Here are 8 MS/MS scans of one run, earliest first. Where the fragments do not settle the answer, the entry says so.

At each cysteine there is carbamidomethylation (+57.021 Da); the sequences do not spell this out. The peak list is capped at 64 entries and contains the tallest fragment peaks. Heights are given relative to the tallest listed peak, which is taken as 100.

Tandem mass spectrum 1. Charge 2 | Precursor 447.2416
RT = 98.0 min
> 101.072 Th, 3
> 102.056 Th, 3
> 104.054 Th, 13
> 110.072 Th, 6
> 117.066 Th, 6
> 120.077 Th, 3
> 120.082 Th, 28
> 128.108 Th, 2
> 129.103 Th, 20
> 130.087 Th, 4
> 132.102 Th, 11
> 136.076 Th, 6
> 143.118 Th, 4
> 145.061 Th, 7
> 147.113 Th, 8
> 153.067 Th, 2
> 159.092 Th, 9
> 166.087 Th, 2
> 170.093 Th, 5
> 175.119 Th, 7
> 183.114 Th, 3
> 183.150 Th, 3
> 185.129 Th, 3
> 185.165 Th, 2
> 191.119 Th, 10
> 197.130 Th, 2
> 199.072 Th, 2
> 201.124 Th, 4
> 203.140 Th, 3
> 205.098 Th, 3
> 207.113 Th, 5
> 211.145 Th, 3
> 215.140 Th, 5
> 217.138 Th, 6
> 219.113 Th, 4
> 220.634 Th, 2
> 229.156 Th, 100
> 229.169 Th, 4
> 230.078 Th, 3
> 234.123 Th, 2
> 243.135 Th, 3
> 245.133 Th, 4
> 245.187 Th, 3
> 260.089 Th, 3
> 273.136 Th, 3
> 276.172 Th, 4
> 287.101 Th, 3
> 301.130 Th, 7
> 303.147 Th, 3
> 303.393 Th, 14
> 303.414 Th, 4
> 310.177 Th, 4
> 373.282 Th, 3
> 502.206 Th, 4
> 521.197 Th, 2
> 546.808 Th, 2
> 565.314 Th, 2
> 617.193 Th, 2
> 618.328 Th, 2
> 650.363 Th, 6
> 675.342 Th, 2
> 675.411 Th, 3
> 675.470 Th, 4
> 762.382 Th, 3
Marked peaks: 132.102 = y1 +L; 245.187 = y2 +L; 373.282 = y3 +K; 145.061 = b2 +SG; 260.089 = b3 +D; 521.197 = b5 +NF; 762.382 = b7 +KL; 117.066 = a2; 120.082 = Imm-F
First choice: SGDNFKLL
Probability: 55%
Alternatives: none of these (prob. 45%)
Measured neutral mass: 892.469 Da

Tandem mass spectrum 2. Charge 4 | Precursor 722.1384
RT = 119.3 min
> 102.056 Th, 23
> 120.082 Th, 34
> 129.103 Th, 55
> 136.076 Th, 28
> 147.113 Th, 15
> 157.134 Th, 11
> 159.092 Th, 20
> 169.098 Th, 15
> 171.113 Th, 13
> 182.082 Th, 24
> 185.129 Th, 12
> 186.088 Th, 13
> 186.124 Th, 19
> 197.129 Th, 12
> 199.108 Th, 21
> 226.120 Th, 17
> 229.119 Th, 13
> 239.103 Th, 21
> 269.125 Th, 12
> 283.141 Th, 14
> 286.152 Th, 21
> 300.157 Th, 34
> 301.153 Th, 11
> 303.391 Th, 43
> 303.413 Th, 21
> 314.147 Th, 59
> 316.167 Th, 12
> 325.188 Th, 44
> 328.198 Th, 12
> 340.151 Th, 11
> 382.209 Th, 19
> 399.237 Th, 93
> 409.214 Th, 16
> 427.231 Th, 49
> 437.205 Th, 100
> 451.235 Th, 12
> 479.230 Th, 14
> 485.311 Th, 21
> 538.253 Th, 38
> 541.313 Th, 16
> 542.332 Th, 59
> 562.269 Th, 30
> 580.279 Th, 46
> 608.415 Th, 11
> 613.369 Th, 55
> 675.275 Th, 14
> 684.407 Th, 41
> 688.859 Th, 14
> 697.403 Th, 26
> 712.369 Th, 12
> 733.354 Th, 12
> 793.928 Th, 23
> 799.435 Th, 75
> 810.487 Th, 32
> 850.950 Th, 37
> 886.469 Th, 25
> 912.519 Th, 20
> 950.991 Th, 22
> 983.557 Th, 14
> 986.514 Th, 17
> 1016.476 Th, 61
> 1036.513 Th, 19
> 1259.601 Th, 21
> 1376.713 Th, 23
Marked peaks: 147.113 = y1 +K; 485.311 = y4 +PQL; 542.332 = y5 +G; 613.369 = y6 +A; 684.407 = y7 +A; 799.435 = y8 +D; 912.519 = y9 +L; 983.557 = y10 +A; 541.313 = b5; 697.403 = b7 +GV; 810.487 = b8 +L; 1376.713 = b13; 688.859 = b13++; 793.928 = b15++ +PL; 850.950 = b16++ +N; 886.469 = b17++ +A; 950.991 = b18++ +E; 986.514 = b19++ +A; 129.103 = y1-H2O; 226.120 = AGP internal; 283.141 = GPQ internal; 300.157 = ALD internal; 325.188 = PLN internal; 102.056 = Imm-E; 159.092 = Imm-W
First choice: IRGVDGVLWGGHEPLNAEALDAAGPQLK at M+2
Probability: 99%
Measured neutral mass: 2884.524 Da (M+2 peak)
Order not fixed by the main ion series: I1-D5, G6-V7, W9-E13, P14-L15, P25-L27

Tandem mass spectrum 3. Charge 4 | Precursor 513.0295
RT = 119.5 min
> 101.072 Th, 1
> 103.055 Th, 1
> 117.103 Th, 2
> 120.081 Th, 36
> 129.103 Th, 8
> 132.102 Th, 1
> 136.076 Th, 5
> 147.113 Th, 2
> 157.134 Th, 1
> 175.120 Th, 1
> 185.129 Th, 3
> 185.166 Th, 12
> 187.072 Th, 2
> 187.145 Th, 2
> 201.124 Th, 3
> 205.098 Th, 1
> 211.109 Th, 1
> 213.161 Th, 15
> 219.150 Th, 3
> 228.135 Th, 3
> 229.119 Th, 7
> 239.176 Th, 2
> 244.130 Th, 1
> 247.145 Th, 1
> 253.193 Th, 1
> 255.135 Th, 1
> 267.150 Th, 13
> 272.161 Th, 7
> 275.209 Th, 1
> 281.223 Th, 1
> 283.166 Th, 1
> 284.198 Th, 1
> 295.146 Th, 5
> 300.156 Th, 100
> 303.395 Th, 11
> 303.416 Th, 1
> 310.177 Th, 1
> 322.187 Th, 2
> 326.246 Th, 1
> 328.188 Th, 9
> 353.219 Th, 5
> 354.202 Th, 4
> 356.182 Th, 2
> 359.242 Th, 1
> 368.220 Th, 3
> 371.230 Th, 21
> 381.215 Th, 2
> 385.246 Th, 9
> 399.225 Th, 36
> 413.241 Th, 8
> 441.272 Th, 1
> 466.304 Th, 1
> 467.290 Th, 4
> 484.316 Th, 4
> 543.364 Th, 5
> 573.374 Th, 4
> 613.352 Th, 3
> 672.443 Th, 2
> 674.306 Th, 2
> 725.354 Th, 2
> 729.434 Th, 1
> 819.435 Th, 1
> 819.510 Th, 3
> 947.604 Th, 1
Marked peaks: 147.113 = y1 +K; 275.209 = y2 +K; 573.374 = y5 +GQL; 672.443 = y6 +V; 819.510 = y7 +F; 947.604 = y8 +K; 613.352 = y10++ +YD; 295.146 = b2 +FF; 129.103 = y1-H2O; 819.435 = y14-NH3++; 267.150 = a2; 101.072 = Imm-Q; 120.081 = Imm-F; 136.076 = Imm-Y
First choice: FFVQDSVYDKFVGQLKK at M+1
Probability: 98%
Organism: Drosophila melanogaster
Measured neutral mass: 2048.089 Da (M+1 peak)
Order not fixed by the main ion series: V3-V7, Y8-D9, G13-L15

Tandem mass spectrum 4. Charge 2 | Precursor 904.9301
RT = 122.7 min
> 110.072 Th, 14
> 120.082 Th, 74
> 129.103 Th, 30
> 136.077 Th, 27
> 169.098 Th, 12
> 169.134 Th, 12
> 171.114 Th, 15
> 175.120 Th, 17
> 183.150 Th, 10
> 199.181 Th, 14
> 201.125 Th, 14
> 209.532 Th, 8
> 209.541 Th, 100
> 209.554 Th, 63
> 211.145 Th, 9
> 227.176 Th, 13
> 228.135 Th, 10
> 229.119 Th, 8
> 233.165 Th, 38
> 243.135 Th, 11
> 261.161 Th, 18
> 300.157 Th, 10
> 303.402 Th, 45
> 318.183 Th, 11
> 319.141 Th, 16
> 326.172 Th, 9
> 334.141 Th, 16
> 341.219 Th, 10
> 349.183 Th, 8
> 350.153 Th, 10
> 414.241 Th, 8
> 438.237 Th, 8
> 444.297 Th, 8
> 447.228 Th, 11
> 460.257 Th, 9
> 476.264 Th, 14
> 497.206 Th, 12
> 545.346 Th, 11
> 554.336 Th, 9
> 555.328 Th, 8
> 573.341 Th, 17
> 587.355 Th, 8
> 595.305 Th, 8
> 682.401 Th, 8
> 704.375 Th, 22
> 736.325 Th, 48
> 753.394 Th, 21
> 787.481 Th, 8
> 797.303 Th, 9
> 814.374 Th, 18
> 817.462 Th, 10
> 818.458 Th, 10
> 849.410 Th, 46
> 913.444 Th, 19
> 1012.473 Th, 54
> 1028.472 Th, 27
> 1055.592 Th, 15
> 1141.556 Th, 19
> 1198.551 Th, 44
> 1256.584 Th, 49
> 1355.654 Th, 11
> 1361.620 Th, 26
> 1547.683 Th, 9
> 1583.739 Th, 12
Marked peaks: 175.120 = y1 +R; 349.183 = y3 +SS; 736.325 = y7; 849.410 = y8 +L; 1012.473 = y9 +Y; 1198.551 = y10 +W; 1361.620 = y11 +Y; 1547.683 = y13 +GE; 261.161 = b2 +IF; 318.183 = b3 +G; 447.228 = b4 +E; 233.165 = a2; 334.141 = FGE internal; 497.206 = FGEY internal; 120.082 = Imm-F; 136.077 = Imm-Y
First choice: IFGEYWYLGNSESSR at M+1
Probability: 90%
Organism: Drosophila melanogaster
Measured neutral mass: 1807.846 Da (M+1 peak)
Order not fixed by the main ion series: I1-F2, G9-E12

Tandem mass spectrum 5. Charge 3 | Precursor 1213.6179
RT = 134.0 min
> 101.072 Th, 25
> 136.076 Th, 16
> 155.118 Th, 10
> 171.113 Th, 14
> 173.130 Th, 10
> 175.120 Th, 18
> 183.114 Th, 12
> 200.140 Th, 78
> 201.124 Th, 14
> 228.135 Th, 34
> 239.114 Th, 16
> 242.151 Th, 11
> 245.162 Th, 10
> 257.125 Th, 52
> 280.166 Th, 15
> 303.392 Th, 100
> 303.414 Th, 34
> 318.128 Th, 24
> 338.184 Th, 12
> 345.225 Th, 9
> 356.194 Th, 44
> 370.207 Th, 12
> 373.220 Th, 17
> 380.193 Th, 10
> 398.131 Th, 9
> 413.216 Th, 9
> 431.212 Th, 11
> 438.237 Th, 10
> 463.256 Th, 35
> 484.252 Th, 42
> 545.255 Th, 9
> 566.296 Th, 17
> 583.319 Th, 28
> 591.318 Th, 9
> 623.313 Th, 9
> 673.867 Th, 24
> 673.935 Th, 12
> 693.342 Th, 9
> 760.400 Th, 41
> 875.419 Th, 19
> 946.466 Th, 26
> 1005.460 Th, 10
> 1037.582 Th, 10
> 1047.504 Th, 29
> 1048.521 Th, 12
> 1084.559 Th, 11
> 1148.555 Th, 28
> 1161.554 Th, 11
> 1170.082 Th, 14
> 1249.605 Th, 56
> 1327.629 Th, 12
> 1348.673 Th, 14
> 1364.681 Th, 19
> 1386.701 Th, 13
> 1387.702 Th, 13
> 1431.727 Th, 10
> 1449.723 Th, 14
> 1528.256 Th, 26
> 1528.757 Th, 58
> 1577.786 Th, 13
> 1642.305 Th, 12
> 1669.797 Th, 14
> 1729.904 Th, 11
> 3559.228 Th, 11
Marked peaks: 175.120 = y1 +R; 345.225 = y3 +GL; 760.400 = y7; 875.419 = y8 +D; 946.466 = y9 +A; 1047.504 = y10 +T; 1148.555 = y11 +T; 1249.605 = y12 +T; 1348.673 = y13 +V; 1449.723 = y14 +T; 1669.797 = y16 +GY; 1170.082 = y22++; 1528.256 = y29++; 1577.786 = y30++ +V; 228.135 = b2 +NI; 356.194 = b3 +Q; 484.252 = b4 +Q; 583.319 = b5 +V; 1431.727 = y14-H2O; 1161.554 = y22-NH3++; 338.184 = b3-H2O; 566.296 = b5-NH3; 623.313 = b6-NH3; 200.140 = a2; 171.113 = GL internal; 173.130 = TV-CO internal; 183.114 = TV-H2O internal; 201.124 = TV internal; 242.151 = IQ internal; 257.125 = QQ internal; 370.207 = IQQ internal; 413.216 = QQVG internal; 101.072 = Imm-Q; 136.076 = Imm-Y; 1528.757 = y29++ isotope
First choice: NIQQVGGTLTTWGDRELVGYTVTTTADNAETGLR at M+1
Probability: 90%
Organism: Drosophila melanogaster
Measured neutral mass: 3637.832 Da (M+1 peak)
Order not fixed by the main ion series: N1-I2, G6-W12, G13-V18, G19-Y20, N28-T31, G32-L33

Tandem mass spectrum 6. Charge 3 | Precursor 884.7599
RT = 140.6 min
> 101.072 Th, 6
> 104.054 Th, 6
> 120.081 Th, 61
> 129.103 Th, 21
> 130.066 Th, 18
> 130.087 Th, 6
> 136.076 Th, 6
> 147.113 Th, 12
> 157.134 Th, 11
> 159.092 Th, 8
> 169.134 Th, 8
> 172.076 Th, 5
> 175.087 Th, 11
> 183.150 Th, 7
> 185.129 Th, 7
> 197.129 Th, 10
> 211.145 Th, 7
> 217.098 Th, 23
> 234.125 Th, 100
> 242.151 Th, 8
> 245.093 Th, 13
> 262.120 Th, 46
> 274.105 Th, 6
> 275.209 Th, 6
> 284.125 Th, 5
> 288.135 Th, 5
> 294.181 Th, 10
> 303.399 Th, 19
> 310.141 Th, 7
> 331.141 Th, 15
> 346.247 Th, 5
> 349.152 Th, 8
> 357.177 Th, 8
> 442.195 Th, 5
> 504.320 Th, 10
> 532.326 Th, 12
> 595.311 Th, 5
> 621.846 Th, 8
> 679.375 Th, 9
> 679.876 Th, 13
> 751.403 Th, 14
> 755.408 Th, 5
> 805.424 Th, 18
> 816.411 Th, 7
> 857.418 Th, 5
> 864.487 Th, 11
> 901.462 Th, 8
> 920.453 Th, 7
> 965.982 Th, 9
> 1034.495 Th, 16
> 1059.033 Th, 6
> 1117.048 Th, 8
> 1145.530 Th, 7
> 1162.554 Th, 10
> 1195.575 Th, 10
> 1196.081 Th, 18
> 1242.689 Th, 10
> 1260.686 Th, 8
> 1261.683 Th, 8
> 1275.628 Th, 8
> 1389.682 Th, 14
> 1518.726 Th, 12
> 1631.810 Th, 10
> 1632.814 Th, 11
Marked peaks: 147.113 = y1 +K; 275.209 = y2 +K; 346.247 = y3 +A; 532.326 = y4 +W; 805.424 = y7 +GSE; 920.453 = y8 +D; 1034.495 = y9 +N; 1162.554 = y10 +Q; 1275.628 = y11 +L; 1389.682 = y12 +N; 1518.726 = y13 +E; 1631.810 = y14 +L; 816.411 = y14++; 901.462 = y16++ +GI; 965.982 = y17++ +E; 1059.033 = y19++ +SV; 1195.575 = y22++ +SAD; 262.120 = b2 +NF; 349.152 = b3 +S; 129.103 = y1-H2O; 130.087 = y1-NH3; 1145.530 = y10-NH3; 245.093 = b2-NH3; 331.141 = b3-H2O; 234.125 = a2; 242.151 = LQ internal; 274.105 = SAD internal; 357.177 = LEN internal; 101.072 = Imm-Q; 120.081 = Imm-F; 159.092 = Imm-W; 1196.081 = y22++ isotope; 1632.814 = y14 isotope
First choice: NFSADSVEGILENLQNDGSEWAKK at M+1
Probability: 99%
Organism: Drosophila melanogaster
Measured neutral mass: 2651.258 Da (M+1 peak)
Order not fixed by the main ion series: N1-F2, A4-D5, S6-V7, G9-I10, G18-E20

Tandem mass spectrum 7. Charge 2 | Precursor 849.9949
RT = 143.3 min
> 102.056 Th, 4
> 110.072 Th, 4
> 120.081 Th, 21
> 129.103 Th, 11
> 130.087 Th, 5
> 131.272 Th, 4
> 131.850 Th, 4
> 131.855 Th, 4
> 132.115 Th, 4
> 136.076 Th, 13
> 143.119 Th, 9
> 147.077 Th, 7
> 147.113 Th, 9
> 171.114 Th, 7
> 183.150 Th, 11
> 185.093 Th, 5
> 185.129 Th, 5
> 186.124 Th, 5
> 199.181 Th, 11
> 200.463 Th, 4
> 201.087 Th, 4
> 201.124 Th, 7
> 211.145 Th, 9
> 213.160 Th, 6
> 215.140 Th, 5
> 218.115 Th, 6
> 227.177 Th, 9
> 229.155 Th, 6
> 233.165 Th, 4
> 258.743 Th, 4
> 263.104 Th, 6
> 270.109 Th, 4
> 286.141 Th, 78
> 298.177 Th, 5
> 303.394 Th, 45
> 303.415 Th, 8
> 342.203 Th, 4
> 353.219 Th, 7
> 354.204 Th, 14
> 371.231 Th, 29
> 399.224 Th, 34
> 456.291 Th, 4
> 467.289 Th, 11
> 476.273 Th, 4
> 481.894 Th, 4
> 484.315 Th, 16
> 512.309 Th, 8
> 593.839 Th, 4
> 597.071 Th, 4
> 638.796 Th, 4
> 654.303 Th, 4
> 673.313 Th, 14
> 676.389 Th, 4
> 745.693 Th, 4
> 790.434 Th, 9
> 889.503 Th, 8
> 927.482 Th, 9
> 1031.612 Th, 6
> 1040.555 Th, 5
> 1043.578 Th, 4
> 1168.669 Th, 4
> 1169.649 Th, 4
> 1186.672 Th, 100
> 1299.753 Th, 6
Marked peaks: 147.113 = y1 +K; 476.273 = y4 +TDL; 676.389 = y6 +SL; 790.434 = y7 +N; 889.503 = y8 +V; 1186.672 = y11 +PSI; 593.839 = y11++; 1299.753 = y12 +L; 171.114 = b2 +LG; 286.141 = b3 +D; 399.224 = b4 +L; 512.309 = b5 +L; 129.103 = y1-H2O; 130.087 = y1-NH3; 1168.669 = y11-H2O; 1169.649 = y11-NH3; 143.119 = a2; 371.231 = a4; 484.315 = a5; 183.150 = LP-CO internal; 185.093 = PS internal; 199.181 = LL-CO internal; 201.124 = SI internal; 211.145 = LP internal; 213.160 = IV internal; 215.140 = LT internal; 227.177 = LL internal; 298.177 = LPS internal; 342.203 = DLL internal
First choice: LGDLLPSIVNSLTDLK at M+1
Probability: 99%
Organism: Drosophila melanogaster
Measured neutral mass: 1697.975 Da (M+1 peak)
Order not fixed by the main ion series: L1-G2, P6-I8, S11-L12, T13-L15

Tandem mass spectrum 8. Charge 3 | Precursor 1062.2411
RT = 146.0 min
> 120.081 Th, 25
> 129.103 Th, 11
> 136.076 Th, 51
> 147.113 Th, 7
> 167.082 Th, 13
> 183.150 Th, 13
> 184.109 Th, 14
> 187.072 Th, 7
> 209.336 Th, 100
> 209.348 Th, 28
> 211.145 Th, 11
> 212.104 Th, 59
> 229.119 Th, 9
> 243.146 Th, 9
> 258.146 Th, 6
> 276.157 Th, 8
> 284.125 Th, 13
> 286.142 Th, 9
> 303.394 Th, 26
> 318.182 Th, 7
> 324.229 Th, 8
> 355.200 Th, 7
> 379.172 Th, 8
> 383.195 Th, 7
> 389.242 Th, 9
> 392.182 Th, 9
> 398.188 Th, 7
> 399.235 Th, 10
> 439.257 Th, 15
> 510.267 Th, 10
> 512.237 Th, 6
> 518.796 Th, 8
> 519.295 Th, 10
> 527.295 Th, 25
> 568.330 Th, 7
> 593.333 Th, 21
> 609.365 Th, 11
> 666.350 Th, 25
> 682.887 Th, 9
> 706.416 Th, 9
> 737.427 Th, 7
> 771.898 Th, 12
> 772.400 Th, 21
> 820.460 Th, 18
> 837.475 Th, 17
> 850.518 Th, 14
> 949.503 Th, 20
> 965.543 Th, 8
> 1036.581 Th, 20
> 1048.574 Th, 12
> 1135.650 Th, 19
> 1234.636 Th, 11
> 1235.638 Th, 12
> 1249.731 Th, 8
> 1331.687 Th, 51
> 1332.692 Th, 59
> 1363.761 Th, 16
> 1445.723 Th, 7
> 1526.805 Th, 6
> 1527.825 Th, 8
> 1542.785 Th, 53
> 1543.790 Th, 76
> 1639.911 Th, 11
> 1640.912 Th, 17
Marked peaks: 147.113 = y1 +K; 276.157 = y2 +E; 389.242 = y3 +I; 593.333 = y5 +GF; 706.416 = y6 +L; 820.460 = y7 +N; 949.503 = y8 +E; 1048.574 = y9 +V; 1234.636 = y11 +GE; 1331.687 = y12 +P; 666.350 = y12++; 1445.723 = y13 +N; 1542.785 = y14 +P; 771.898 = y14++; 243.146 = b2 +NK; 399.235 = b4 +GV; 527.295 = b5 +Q; 737.427 = b7 +PL; 850.518 = b8 +L; 965.543 = b9 +D; 1036.581 = b10 +A; 518.796 = b10++; 1135.650 = b11 +V; 568.330 = b11++; 1363.761 = b13 +LD; 1639.911 = b15 +YL; 129.103 = y1-H2O; 258.146 = y2-H2O; 510.267 = b5-NH3; 183.150 = PL-CO internal; 184.109 = PN-CO internal; 187.072 = DA internal; 211.145 = PL internal; 212.104 = PN internal; 229.119 = LD internal; 284.125 = PGE internal; 286.142 = DAV internal; 318.182 = LGF internal; 324.229 = PLL internal; 383.195 = PGEV internal; 392.182 = LDY internal; 439.257 = PLLD internal; 512.237 = PGEVE internal; 609.365 = PLLDAV internal; 120.081 = Imm-F; 136.076 = Imm-Y; 519.295 = b10++ isotope; 772.400 = y14++ isotope; 1235.638 = y11 isotope; 1332.692 = y12 isotope; 1543.790 = y14 isotope; 1640.912 = b15 isotope
First choice: NKGVQPLLDAVLDYLPNPGEVENLGFIEK at M+3
Probability: 99%
Organism: Drosophila melanogaster
Measured neutral mass: 3183.701 Da (M+3 peak)
Order not fixed by the main ion series: N1-K2, G3-V4, P6-L7, L12-D13, Y14-L15, G19-E20, G25-F26

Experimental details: The biological source of the sample is Drosophila melanogaster. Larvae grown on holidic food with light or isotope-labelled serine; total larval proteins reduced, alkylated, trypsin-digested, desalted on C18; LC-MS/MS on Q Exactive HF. enzyme=trypsin. Peptide fragmentation: HCD.